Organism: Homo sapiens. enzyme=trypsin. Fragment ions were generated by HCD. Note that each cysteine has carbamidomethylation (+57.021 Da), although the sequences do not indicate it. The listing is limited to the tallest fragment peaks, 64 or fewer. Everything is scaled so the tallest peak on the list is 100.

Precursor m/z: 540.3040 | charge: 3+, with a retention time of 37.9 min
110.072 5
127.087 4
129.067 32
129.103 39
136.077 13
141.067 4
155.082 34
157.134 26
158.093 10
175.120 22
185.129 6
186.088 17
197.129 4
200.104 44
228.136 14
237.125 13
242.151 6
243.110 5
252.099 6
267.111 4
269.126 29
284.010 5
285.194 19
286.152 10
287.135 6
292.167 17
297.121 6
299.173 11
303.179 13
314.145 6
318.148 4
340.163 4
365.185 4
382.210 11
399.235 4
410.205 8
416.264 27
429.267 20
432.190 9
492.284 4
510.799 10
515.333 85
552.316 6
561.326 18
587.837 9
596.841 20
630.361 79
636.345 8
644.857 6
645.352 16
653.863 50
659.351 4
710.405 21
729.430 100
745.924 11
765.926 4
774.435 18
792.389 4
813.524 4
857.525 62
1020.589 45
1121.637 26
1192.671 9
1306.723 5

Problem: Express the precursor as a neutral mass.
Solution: 1617.890 Da. Working: subtract the proton mass 1.00728 from the m/z, then multiply by 3.

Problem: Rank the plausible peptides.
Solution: AGAINATYKVDVIQR (confidence 99%)

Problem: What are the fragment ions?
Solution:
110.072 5 none
127.087 4 none
129.067 32 b2
129.103 39 none
136.077 13 immonium Y
141.067 4 none
155.082 34 none
157.134 26 internal AI-CO
158.093 10 y1-NH3
175.120 22 y1
185.129 6 internal AI
186.088 17 internal NA
197.129 4 none
200.104 44 b3
228.136 14 internal IN
237.125 13 none
242.151 6 internal IQ
243.110 5 none
252.099 6 none
267.111 4 none
269.126 29 internal NAT-H2O
284.010 5 none
285.194 19 none
286.152 10 y2-NH3
287.135 6 internal NAT
292.167 17 internal YK
297.121 6 none
299.173 11 internal AIN
303.179 13 y2
314.145 6 none
318.148 4 none
340.163 4 none
365.185 4 none
382.210 11 none
399.235 4 y3-NH3
410.205 8 b5-NH3
416.264 27 y3
429.267 20 y7(2+)
432.190 9 none
492.284 4 internal TYKV
510.799 10 y8(2+)
515.333 85 y4
552.316 6 y9-H2O(2+)
561.326 18 y9(2+)
587.837 9 y10-H2O(2+)
596.841 20 y10(2+)
630.361 79 y5
636.345 8 none
644.857 6 y11-H2O(2+)
645.352 16 y11-NH3(2+)
653.863 50 y11(2+)
659.351 4 none
710.405 21 y12(2+)
729.430 100 y6
745.924 11 y13(2+)
765.926 4 y14-NH3(2+)
774.435 18 y14(2+)
792.389 4 none
813.524 4 none
857.525 62 y7
1020.589 45 y8
1121.637 26 y9
1192.671 9 y10
1306.723 5 y11

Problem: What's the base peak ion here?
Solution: That peak, m/z 729.430, is y6: the last 6 residues (VDVIQR), charge 1+.

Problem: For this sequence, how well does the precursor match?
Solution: From the calculated m/z, 540.3019, an error of +3.9 ppm follows.

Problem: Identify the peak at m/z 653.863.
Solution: Peak m/z 653.863 -> y11(2+): the last 11 residues (NATYKVDVIQR), charge 2+.